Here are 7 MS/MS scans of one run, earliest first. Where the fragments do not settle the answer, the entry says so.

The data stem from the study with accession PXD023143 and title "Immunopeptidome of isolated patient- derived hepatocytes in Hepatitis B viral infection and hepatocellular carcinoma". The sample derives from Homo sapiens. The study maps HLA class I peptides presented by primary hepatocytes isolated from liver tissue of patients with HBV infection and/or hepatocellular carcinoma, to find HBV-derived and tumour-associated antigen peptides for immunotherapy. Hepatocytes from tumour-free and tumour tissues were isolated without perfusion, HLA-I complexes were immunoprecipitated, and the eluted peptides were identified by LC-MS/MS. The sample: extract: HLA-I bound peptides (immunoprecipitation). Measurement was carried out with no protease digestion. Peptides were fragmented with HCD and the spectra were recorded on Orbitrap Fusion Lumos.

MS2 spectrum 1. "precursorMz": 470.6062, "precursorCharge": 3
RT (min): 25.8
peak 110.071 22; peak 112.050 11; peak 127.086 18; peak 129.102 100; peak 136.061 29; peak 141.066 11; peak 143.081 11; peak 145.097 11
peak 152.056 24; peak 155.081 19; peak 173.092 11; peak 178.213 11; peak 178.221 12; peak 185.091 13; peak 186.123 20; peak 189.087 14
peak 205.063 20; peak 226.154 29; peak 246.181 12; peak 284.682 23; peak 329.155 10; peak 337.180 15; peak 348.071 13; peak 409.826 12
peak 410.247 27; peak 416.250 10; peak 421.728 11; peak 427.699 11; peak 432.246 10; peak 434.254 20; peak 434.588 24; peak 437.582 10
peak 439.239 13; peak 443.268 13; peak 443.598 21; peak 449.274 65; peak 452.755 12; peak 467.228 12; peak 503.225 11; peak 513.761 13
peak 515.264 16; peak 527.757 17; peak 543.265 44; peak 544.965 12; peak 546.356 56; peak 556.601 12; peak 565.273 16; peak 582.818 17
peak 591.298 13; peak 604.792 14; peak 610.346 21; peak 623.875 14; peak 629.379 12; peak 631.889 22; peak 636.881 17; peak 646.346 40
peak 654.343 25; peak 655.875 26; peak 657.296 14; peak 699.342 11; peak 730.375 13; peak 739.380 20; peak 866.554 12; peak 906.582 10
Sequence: M[Oxidation]GNPKVKAHGKKV 0.85
Modified residues: oxidation on M1
Theoretical neutral mass: 1408.7973 Da
Marked peaks:
peak 110.071 22 imm. H; peak 112.050 11 unassigned; peak 127.086 18 unassigned; peak 129.102 100 unassigned; peak 136.061 29 unassigned; peak 141.066 11 b2-CH4SO; peak 143.081 11 unassigned; peak 145.097 11 unassigned
peak 152.056 24 unassigned; peak 155.081 19 unassigned; peak 173.092 11 unassigned; peak 178.213 11 unassigned; peak 178.221 12 unassigned; peak 185.091 13 unassigned; peak 186.123 20 unassigned; peak 189.087 14 unassigned
peak 205.063 20 b2; peak 226.154 29 unassigned; peak 246.181 12 y2; peak 284.682 23 y5^2+; peak 329.155 10 unassigned; peak 337.180 15 unassigned; peak 348.071 13 unassigned; peak 409.826 12 unassigned
peak 410.247 27 unassigned; peak 416.250 10 unassigned; peak 421.728 11 b8^2+; peak 427.699 11 unassigned; peak 432.246 10 unassigned; peak 434.254 20 unassigned; peak 434.588 24 unassigned; peak 437.582 10 unassigned
peak 439.239 13 unassigned; peak 443.268 13 unassigned; peak 443.598 21 unassigned; peak 449.274 65 prec-CH4SO^3+; peak 452.755 12 unassigned; peak 467.228 12 unassigned; peak 503.225 11 unassigned; peak 513.761 13 unassigned
peak 515.264 16 unassigned; peak 527.757 17 unassigned; peak 543.265 44 unassigned; peak 544.965 12 unassigned; peak 546.356 56 y10^2+; peak 556.601 12 unassigned; peak 565.273 16 unassigned; peak 582.818 17 b11^2+
peak 591.298 13 unassigned; peak 604.792 14 unassigned; peak 610.346 21 unassigned; peak 623.875 14 unassigned; peak 629.379 12 unassigned; peak 631.889 22 y12^2+; peak 636.881 17 unassigned; peak 646.346 40 unassigned
peak 654.343 25 unassigned; peak 655.875 26 unassigned; peak 657.296 14 unassigned; peak 699.342 11 unassigned; peak 730.375 13 unassigned; peak 739.380 20 unassigned; peak 866.554 12 y8; peak 906.582 10 unassigned

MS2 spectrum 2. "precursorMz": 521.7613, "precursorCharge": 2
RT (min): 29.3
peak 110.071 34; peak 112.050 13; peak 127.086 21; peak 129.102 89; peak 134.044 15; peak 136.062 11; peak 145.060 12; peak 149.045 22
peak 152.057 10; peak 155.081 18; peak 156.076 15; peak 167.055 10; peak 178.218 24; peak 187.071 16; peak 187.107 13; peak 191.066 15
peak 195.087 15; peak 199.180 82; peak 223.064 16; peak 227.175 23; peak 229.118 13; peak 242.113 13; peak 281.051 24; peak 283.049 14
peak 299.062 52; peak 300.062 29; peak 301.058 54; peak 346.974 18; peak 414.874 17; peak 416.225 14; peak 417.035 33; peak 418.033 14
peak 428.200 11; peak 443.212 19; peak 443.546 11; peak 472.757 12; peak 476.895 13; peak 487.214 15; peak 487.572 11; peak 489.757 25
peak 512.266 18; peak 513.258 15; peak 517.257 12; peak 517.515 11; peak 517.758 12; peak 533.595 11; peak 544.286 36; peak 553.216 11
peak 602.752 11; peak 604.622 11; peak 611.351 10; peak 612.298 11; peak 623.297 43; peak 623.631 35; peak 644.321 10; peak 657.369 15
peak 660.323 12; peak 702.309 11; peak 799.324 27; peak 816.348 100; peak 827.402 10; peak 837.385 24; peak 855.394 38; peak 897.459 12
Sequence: LINSQTTEH 0.90
Modified residues: none
Theoretical neutral mass: 1041.5091 Da
Marked peaks:
peak 110.071 34 imm. H; peak 112.050 13 unassigned; peak 127.086 21 unassigned; peak 129.102 89 unassigned; peak 134.044 15 unassigned; peak 136.062 11 unassigned; peak 145.060 12 unassigned; peak 149.045 22 unassigned
peak 152.057 10 unassigned; peak 155.081 18 unassigned; peak 156.076 15 y1; peak 167.055 10 unassigned; peak 178.218 24 unassigned; peak 187.071 16 unassigned; peak 187.107 13 unassigned; peak 191.066 15 unassigned
peak 195.087 15 unassigned; peak 199.180 82 a2; peak 223.064 16 unassigned; peak 227.175 23 b2; peak 229.118 13 unassigned; peak 242.113 13 unassigned; peak 281.051 24 unassigned; peak 283.049 14 unassigned
peak 299.062 52 unassigned; peak 300.062 29 unassigned; peak 301.058 54 unassigned; peak 346.974 18 unassigned; peak 414.874 17 unassigned; peak 416.225 14 unassigned; peak 417.035 33 unassigned; peak 418.033 14 unassigned
peak 428.200 11 unassigned; peak 443.212 19 unassigned; peak 443.546 11 unassigned; peak 472.757 12 unassigned; peak 476.895 13 unassigned; peak 487.214 15 y4; peak 487.572 11 unassigned; peak 489.757 25 unassigned
peak 512.266 18 unassigned; peak 513.258 15 unassigned; peak 517.257 12 unassigned; peak 517.515 11 unassigned; peak 517.758 12 unassigned; peak 533.595 11 unassigned; peak 544.286 36 unassigned; peak 553.216 11 unassigned
peak 602.752 11 unassigned; peak 604.622 11 unassigned; peak 611.351 10 unassigned; peak 612.298 11 unassigned; peak 623.297 43 unassigned; peak 623.631 35 unassigned; peak 644.321 10 unassigned; peak 657.369 15 unassigned
peak 660.323 12 unassigned; peak 702.309 11 y6; peak 799.324 27 y7-NH3; peak 816.348 100 y7; peak 827.402 10 unassigned; peak 837.385 24 unassigned; peak 855.394 38 unassigned; peak 897.459 12 unassigned

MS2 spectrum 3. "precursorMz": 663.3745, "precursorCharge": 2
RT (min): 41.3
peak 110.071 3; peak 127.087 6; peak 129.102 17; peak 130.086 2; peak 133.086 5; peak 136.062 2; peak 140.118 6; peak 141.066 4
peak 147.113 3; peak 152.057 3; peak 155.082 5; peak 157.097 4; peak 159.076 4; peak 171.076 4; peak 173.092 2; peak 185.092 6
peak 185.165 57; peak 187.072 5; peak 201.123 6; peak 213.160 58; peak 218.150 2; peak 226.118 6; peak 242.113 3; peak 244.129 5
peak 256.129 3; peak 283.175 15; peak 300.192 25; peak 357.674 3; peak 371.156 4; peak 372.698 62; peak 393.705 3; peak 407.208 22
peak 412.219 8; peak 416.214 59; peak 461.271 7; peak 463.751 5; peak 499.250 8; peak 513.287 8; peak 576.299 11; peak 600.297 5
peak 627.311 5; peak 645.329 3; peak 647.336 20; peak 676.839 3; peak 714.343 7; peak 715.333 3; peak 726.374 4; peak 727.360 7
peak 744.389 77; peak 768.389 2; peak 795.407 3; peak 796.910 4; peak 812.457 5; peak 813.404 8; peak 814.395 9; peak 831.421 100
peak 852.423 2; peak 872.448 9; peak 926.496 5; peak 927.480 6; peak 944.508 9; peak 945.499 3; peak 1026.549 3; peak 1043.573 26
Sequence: not identified

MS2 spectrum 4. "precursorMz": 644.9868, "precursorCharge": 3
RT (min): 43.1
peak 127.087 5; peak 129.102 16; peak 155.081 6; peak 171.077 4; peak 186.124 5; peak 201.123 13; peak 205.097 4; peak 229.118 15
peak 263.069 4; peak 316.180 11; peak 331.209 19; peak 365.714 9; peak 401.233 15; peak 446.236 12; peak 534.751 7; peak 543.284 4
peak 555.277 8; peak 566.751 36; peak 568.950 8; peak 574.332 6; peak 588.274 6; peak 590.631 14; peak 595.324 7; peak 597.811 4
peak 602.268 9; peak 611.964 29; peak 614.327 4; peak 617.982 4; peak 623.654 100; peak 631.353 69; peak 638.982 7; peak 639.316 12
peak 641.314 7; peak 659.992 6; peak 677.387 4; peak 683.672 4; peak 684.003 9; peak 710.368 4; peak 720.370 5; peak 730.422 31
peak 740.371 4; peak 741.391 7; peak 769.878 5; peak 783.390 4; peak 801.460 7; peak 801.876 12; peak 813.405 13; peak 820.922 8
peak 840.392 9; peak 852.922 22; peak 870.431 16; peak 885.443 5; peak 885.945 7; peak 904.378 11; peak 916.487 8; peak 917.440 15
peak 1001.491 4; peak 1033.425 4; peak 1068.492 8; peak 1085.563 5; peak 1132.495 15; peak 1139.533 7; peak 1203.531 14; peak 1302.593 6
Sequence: unknown

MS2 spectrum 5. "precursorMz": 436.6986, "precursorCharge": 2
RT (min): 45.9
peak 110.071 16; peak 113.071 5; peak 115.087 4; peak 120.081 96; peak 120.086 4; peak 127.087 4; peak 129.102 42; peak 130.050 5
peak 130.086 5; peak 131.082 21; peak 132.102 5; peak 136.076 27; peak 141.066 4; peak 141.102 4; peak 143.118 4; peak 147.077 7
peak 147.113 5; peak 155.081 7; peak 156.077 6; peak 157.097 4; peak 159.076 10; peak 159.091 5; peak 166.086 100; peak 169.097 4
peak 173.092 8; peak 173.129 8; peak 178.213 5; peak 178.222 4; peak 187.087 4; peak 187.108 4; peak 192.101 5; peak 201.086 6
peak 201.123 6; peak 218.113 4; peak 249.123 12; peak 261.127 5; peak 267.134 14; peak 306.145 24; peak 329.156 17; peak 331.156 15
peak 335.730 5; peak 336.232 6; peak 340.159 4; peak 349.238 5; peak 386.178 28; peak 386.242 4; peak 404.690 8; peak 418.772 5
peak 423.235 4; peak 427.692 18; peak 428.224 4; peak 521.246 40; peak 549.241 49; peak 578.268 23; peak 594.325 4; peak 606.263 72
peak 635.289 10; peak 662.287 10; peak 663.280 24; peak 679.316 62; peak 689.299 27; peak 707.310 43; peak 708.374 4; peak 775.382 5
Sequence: RGDGYGTF 0.90
Modified residues: none
Theoretical neutral mass: 871.3824 Da
Marked peaks:
peak 110.071 16 unassigned; peak 113.071 5 unassigned; peak 115.087 4 unassigned; peak 120.081 96 imm. F; peak 120.086 4 unassigned; peak 127.087 4 unassigned; peak 129.102 42 unassigned; peak 130.050 5 unassigned
peak 130.086 5 unassigned; peak 131.082 21 int(GT-CO); peak 132.102 5 unassigned; peak 136.076 27 imm. Y; peak 141.066 4 int(GT-H2O); peak 141.102 4 unassigned; peak 143.118 4 unassigned; peak 147.077 7 unassigned
peak 147.113 5 unassigned; peak 155.081 7 unassigned; peak 156.077 6 unassigned; peak 157.097 4 unassigned; peak 159.076 10 int(GT); peak 159.091 5 unassigned; peak 166.086 100 y1; peak 169.097 4 unassigned
peak 173.092 8 unassigned; peak 173.129 8 unassigned; peak 178.213 5 unassigned; peak 178.222 4 unassigned; peak 187.087 4 unassigned; peak 187.108 4 unassigned; peak 192.101 5 unassigned; peak 201.086 6 unassigned
peak 201.123 6 unassigned; peak 218.113 4 unassigned; peak 249.123 12 y2-H2O; peak 261.127 5 unassigned; peak 267.134 14 y2; peak 306.145 24 y3-H2O; peak 329.156 17 b3; peak 331.156 15 unassigned
peak 335.730 5 unassigned; peak 336.232 6 unassigned; peak 340.159 4 unassigned; peak 349.238 5 unassigned; peak 386.178 28 b4; peak 386.242 4 unassigned; peak 404.690 8 unassigned; peak 418.772 5 unassigned
peak 423.235 4 unassigned; peak 427.692 18 prec-H2O^2+; peak 428.224 4 unassigned; peak 521.246 40 a5; peak 549.241 49 b5; peak 578.268 23 a6; peak 594.325 4 unassigned; peak 606.263 72 b6
peak 635.289 10 unassigned; peak 662.287 10 unassigned; peak 663.280 24 unassigned; peak 679.316 62 a7; peak 689.299 27 b7-H2O; peak 707.310 43 b7; peak 708.374 4 unassigned; peak 775.382 5 unassigned

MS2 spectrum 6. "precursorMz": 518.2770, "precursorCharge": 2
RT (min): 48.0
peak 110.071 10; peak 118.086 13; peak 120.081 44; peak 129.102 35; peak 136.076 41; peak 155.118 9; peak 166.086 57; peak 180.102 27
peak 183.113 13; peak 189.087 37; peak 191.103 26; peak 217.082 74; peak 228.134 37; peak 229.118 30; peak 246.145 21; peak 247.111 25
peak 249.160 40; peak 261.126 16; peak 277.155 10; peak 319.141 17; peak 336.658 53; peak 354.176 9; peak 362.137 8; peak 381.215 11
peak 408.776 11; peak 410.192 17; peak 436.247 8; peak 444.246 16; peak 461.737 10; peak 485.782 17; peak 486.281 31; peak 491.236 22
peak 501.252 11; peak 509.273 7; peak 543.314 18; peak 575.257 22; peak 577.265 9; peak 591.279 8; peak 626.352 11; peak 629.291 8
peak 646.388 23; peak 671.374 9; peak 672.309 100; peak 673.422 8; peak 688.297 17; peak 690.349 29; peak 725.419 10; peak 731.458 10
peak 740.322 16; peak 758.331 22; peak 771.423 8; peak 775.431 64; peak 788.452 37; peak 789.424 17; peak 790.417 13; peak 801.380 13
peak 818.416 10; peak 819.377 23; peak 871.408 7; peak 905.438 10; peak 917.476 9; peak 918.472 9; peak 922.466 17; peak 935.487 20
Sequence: IM[Oxidation]EGTLTRV 0.50
Marked peaks:
peak 110.071 10 unassigned; peak 118.086 13 y1; peak 120.081 44 unassigned; peak 129.102 35 unassigned; peak 136.076 41 unassigned; peak 155.118 9 unassigned; peak 166.086 57 unassigned; peak 180.102 27 unassigned
peak 183.113 13 unassigned; peak 189.087 37 unassigned; peak 191.103 26 unassigned; peak 217.082 74 unassigned; peak 228.134 37 unassigned; peak 229.118 30 unassigned; peak 246.145 21 unassigned; peak 247.111 25 unassigned
peak 249.160 40 unassigned; peak 261.126 16 b2; peak 277.155 10 unassigned; peak 319.141 17 unassigned; peak 336.658 53 unassigned; peak 354.176 9 unassigned; peak 362.137 8 unassigned; peak 381.215 11 unassigned
peak 408.776 11 unassigned; peak 410.192 17 unassigned; peak 436.247 8 unassigned; peak 444.246 16 unassigned; peak 461.737 10 y8^2+; peak 485.782 17 unassigned; peak 486.281 31 prec-CH4SO^2+; peak 491.236 22 unassigned
peak 501.252 11 unassigned; peak 509.273 7 prec-H2O^2+; peak 543.314 18 unassigned; peak 575.257 22 unassigned; peak 577.265 9 unassigned; peak 591.279 8 unassigned; peak 626.352 11 unassigned; peak 629.291 8 unassigned
peak 646.388 23 y6; peak 671.374 9 unassigned; peak 672.309 100 unassigned; peak 673.422 8 unassigned; peak 688.297 17 unassigned; peak 690.349 29 unassigned; peak 725.419 10 unassigned; peak 731.458 10 unassigned
peak 740.322 16 unassigned; peak 758.331 22 unassigned; peak 771.423 8 unassigned; peak 775.431 64 y7; peak 788.452 37 unassigned; peak 789.424 17 unassigned; peak 790.417 13 unassigned; peak 801.380 13 unassigned
peak 818.416 10 unassigned; peak 819.377 23 unassigned; peak 871.408 7 unassigned; peak 905.438 10 y8-NH3; peak 917.476 9 unassigned; peak 918.472 9 b8; peak 922.466 17 y8; peak 935.487 20 unassigned
Likely also present: VM[Oxidation]DSKIVQV/2 at m/z 517.78, with y2 246.145, b2 247.111, b3 362.137, b5 577.265, y6 673.422, b6 690.349, y7 788.452, b8 917.476, y8 935.487

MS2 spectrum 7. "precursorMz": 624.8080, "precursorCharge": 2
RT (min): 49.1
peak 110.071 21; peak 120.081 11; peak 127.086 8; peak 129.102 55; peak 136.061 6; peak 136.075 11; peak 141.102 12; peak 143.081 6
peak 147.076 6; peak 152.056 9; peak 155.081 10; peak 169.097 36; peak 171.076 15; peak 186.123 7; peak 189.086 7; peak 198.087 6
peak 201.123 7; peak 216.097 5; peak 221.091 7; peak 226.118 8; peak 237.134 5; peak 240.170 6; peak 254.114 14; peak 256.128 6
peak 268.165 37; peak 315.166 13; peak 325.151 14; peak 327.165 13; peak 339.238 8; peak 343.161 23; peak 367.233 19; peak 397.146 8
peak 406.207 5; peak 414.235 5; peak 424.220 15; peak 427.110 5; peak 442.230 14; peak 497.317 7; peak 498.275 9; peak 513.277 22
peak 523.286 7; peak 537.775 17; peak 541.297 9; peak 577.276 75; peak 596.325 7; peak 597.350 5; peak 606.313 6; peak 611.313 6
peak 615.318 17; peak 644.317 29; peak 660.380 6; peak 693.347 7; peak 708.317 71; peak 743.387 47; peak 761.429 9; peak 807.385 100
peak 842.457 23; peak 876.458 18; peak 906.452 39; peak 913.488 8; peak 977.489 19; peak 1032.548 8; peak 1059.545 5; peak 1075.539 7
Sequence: SSPAVVMPTM[Oxidation]GR 0.98
Modified residues: oxidation on M10
Theoretical neutral mass: 1247.6002 Da
Marked peaks:
peak 110.071 21 unassigned; peak 120.081 11 unassigned; peak 127.086 8 unassigned; peak 129.102 55 unassigned; peak 136.061 6 unassigned; peak 136.075 11 unassigned; peak 141.102 12 int(PA-CO); peak 143.081 6 unassigned
peak 147.076 6 a2; peak 152.056 9 unassigned; peak 155.081 10 unassigned; peak 169.097 36 int(PA); peak 171.076 15 unassigned; peak 186.123 7 unassigned; peak 189.086 7 unassigned; peak 198.087 6 unassigned
peak 201.123 7 unassigned; peak 216.097 5 unassigned; peak 221.091 7 unassigned; peak 226.118 8 unassigned; peak 237.134 5 unassigned; peak 240.170 6 unassigned; peak 254.114 14 b3-H2O; peak 256.128 6 int(SPA)
peak 268.165 37 int(PAV); peak 315.166 13 a4; peak 325.151 14 b4-H2O; peak 327.165 13 unassigned; peak 339.238 8 unassigned; peak 343.161 23 b4; peak 367.233 19 int(PAVV); peak 397.146 8 unassigned
peak 406.207 5 unassigned; peak 414.235 5 a5; peak 424.220 15 b5-H2O; peak 427.110 5 unassigned; peak 442.230 14 b5; peak 497.317 7 unassigned; peak 498.275 9 int(PAVVM); peak 513.277 22 y5-CH4SO
peak 523.286 7 b6-H2O; peak 537.775 17 y10^2+; peak 541.297 9 b6; peak 577.276 75 y5; peak 596.325 7 unassigned; peak 597.350 5 unassigned; peak 606.313 6 unassigned; peak 611.313 6 unassigned
peak 615.318 17 unassigned; peak 644.317 29 y6-CH4SO; peak 660.380 6 unassigned; peak 693.347 7 unassigned; peak 708.317 71 y6; peak 743.387 47 y7-CH4SO; peak 761.429 9 unassigned; peak 807.385 100 y7
peak 842.457 23 y8-CH4SO; peak 876.458 18 unassigned; peak 906.452 39 y8; peak 913.488 8 y9-CH4SO; peak 977.489 19 y9; peak 1032.548 8 unassigned; peak 1059.545 5 unassigned; peak 1075.539 7 unassigned